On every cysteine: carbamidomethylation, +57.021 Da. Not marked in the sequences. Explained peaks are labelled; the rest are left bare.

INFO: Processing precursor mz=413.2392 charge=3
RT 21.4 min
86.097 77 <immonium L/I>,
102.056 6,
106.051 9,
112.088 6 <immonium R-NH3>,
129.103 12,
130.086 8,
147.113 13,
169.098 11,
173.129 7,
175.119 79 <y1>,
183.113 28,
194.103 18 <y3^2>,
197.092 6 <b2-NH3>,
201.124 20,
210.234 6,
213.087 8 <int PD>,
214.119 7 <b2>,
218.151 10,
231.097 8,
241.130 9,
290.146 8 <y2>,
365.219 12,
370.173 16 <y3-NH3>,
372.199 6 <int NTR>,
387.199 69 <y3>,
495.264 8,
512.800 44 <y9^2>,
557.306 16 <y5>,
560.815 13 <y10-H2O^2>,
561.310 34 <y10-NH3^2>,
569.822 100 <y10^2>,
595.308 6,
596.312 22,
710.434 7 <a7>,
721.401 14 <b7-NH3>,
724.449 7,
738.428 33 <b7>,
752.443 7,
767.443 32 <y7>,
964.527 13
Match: VNTRPLGIPDR, moderate

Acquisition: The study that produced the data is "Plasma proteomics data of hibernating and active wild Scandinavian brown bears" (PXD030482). Material from Ursus arctos arctos was analysed. Sample conditions: material: blood plasma (EDTA); extract: 50K MWCO filter permeate. Digestion enzyme: trypsin. The spectra come from Q Exactive HF, and fragmentation was by HCD.